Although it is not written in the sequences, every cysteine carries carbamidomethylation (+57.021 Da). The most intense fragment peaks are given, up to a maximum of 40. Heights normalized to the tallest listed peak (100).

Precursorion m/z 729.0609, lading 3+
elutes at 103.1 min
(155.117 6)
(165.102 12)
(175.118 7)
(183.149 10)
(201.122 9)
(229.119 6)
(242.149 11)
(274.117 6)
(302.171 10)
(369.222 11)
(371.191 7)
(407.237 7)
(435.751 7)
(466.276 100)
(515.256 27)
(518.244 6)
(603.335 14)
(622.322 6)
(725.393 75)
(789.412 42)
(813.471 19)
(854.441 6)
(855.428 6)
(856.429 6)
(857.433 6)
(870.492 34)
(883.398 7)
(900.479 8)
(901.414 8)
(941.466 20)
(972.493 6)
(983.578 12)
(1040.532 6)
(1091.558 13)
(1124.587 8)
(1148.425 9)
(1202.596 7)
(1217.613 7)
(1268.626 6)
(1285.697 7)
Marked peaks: y1 +R = 175.12, y3 +PP = 369.22, y4 +P = 466.28, y5 +H = 603.34, y5²⁺ = 302.17, y7 +PI = 813.47, y7²⁺ = 407.24, y8 +G = 870.49, y8²⁺ = 435.75, y9 +L = 983.58, y12 +SSQ = 1285.70, y19²⁺ = 972.49, b9 = 900.48, b12 +SSQ = 1202.60, int SI = 201.12, int QL = 242.15
Suggested sequence: KLASQGDSISSQLGPIHPPPR
Confidence in the match: 90%
Close rivals: -
Modifications: none
Formula: C95H157N29O30
Calculated mass: 2184.1651 Da
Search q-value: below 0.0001
Observed mass: 2184.161 Da
Residues the ladder does not order: K1-L2, A3-I9, S10-Q12, P15-I16

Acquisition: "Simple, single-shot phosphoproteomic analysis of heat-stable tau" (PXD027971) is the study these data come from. Organisms in this study: Macaca mulatta and Rattus norvegicus. Sample details: material: dorsolateral prefrontal cortex; time: 19.5 years of age; age group: aged, low tau phosphorylation; extract: heat-stable fraction, total lysate (unenriched). Peptides were generated by digestion with trypsin. The mass spectrometer used for acquisition was Q Exactive.